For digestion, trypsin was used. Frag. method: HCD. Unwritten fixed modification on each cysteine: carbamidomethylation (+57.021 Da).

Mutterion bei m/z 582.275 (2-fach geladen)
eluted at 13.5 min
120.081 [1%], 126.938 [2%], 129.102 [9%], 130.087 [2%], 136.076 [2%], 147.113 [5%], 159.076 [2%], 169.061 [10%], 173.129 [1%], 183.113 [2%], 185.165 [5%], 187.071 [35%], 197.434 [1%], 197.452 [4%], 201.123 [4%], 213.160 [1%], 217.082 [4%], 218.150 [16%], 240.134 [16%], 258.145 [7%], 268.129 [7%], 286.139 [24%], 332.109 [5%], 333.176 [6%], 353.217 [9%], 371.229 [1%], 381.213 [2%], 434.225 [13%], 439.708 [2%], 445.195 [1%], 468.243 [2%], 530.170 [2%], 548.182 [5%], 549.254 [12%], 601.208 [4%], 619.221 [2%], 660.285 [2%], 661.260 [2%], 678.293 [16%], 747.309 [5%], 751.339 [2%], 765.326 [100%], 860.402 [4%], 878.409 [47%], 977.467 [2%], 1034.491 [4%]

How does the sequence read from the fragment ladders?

In neutral form, the 2+ precursor at m/z 582.275 has a mass of 1162.535 Da.

The y ladder begins at 19.018 (water plus a proton) and is read from the C-terminus:
y1 147.113: +128.095 = K
y2 218.150: +71.037 = A
y3 333.176: +115.026 = D
y4 434.225: +101.049 = T
y5 549.254: +115.029 = D
y6 678.293: +129.039 = E
y7 765.326: +87.033 = S
y8 878.409: +113.083 = L/I
y? 1034.491: +156.082 = a gap that may be R, or G + V (this step gives no order)
The gap from the last y ion to the whole peptide (MH+) is 129.05, which corresponds to E

Take a proton (1.007) as the start and read the b series from the N-terminus:
b? 187.071: +186.064 = a gap that may be W, or A + D, or E + G (this step gives no order)
b? 286.139: +99.068 = V

The complement of y 1034.491 lies 57.01 from b 187.071: G

The spectrum matches EGVISEDTDAK, whose calculated mass is 1162.535 Da. The ladders do not distinguish L from I.

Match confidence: 0.99
Ions assigned:
765.326: y7
878.409: y8
187.071: b2
286.139: b3
678.293: y6
218.150: y2
434.225: y4
549.254: y5
169.061: b2-H2O
129.102: y1-H2O
268.129: b3-H2O
258.145: a3
333.176: y3
332.109: int(SED)
185.165: int(VI-CO)
147.113: y1
747.309: y7-H2O
217.082: int(SE)
860.402: y8-H2O
201.123: y2-NH3
1034.491: y10
159.076: a2
439.708: y8 2+
130.087: y1-NH3
660.285: y6-H2O
468.243: b5-H2O
661.260: y6-NH3
381.213: b4-H2O
445.195: int(ISED)
213.160: int(VI)